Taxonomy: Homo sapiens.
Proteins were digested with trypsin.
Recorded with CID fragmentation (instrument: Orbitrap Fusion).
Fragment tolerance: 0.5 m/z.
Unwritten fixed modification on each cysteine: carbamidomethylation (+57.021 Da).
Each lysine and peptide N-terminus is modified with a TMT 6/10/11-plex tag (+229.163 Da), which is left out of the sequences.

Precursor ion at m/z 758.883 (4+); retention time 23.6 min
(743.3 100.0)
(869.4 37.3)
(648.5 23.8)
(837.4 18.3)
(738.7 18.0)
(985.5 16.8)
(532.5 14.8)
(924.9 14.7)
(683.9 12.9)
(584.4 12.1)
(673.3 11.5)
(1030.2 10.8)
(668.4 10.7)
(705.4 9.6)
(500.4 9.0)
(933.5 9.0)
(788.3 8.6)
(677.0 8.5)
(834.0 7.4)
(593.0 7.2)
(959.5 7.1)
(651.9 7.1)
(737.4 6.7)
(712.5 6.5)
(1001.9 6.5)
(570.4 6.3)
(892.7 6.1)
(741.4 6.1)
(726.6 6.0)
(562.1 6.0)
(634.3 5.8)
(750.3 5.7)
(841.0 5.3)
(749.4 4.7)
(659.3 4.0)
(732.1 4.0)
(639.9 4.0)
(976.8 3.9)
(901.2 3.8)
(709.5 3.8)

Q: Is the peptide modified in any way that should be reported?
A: Yes, it is modified: oxidation on M18.

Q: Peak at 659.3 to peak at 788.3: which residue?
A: The gap comes to 129.0. The residue that fits is glutamate (E), residue mass 129.0.

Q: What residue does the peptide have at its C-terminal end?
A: R = arginine.

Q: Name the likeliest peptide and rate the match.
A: STQIENQHQGAQDTSDLM(+15.99)SPSKR, probability 99%

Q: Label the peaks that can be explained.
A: 532.5: y2 or y7^2+ | 584.4: b8^2+ | 648.5: b9^2+ | 659.3: b4 | 677.0: b10^2+ | 683.9: y10^2+ | 712.5: b11^2+ | 741.4: y11^2+ | 788.3: b5 | 834.0: b13^2+ | 841.0: y13^2+ | 869.4: y14^2+ | 933.5: y15^2+ or y6-NH3 | 985.5: b16^2+ | 1001.9: y16^2+ | 1030.2: b7